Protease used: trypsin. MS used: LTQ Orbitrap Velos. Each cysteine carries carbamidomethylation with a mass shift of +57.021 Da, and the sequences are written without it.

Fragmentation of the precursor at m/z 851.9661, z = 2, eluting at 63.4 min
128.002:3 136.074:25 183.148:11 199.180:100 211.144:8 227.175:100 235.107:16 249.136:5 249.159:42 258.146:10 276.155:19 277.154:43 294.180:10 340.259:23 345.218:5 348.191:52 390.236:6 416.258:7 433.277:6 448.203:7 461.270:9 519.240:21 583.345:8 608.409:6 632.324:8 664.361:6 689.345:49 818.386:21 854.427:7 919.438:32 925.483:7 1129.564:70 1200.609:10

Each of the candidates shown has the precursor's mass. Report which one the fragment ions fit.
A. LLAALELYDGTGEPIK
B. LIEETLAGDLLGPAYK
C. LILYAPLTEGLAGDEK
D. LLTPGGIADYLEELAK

C; LILYAPLTEGLAGDEK. Totals of matched b and y ions: 1 for A, 1 for B, 11 for C and 1 for D.

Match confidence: 99%
Matched peaks: 276.155: y2 | 448.203: y4 | 519.240: y5 | 632.324: y6 | 689.345: y7 | 818.386: y8 | 919.438: y9 | 1129.564: y11 | 1200.609: y12 | 227.175: b2 | 340.259: b3 | 258.146: y2-H2O | 199.180: a2 | 183.148: internal PL-CO | 211.144: internal PL | 235.107: internal YA | 249.159: internal LY-CO | 277.154: internal LY | 348.191: internal LYA | 390.236: internal ILY | 136.074: imm Y